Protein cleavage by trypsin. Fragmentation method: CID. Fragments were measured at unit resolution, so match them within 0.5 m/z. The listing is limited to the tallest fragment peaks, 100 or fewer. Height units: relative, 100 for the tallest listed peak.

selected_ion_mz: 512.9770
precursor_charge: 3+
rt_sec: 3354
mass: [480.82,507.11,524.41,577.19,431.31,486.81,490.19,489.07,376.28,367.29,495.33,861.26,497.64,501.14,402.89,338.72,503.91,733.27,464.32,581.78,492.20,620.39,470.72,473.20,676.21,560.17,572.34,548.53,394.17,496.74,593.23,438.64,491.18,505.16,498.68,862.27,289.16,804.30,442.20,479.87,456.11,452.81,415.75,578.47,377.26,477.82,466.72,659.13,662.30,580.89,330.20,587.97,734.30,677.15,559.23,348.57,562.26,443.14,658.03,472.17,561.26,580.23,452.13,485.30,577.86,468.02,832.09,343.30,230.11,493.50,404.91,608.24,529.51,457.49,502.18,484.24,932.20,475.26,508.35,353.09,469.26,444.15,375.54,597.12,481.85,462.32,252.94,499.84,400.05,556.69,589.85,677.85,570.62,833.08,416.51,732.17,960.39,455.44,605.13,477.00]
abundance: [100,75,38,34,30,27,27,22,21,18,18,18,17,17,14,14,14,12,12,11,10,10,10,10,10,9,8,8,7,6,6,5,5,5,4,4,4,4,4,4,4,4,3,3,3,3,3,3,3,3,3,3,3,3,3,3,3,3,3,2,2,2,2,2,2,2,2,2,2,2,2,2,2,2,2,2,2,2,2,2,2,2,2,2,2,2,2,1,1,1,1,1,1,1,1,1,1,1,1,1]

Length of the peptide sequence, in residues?
It contains 9 residues.

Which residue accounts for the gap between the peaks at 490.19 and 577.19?
The residue mass of serine (S) is 87.03, which matches the gap of 87.00.

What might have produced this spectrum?
(tmt)-LNYIQVSNK(tmt)
Confidence in the match: 0.99

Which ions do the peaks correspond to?
376.28 y1; 490.19 y2; 577.19 y3; 676.21 y4; 338.72 y4^2+; 804.30 y5; 402.89 y5^2+; 620.39 b3; 733.27 b4; 367.29 b4^2+; 861.26 b5; 431.31 b5^2+; 480.82 b6^2+; 524.41 b7^2+; 581.78 b8^2+; 473.20 y2-17; 559.23 y3-18; 560.17 y3-17; 507.11 p-18^3+; 377.26 y1 iso1; 491.18 y2 iso1; 561.26 y3-17 iso1; 677.15 y4 iso1; 734.30 b4 iso1; 862.27 b5 iso1

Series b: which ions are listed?
b3, b4, b5, b6, b7 and b8.

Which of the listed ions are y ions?
y1, y2, y3, y4 and y5.

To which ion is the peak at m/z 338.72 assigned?
Identity of m/z 338.72: y4^2+ - the last 4 residues (VSNK), charge 2+.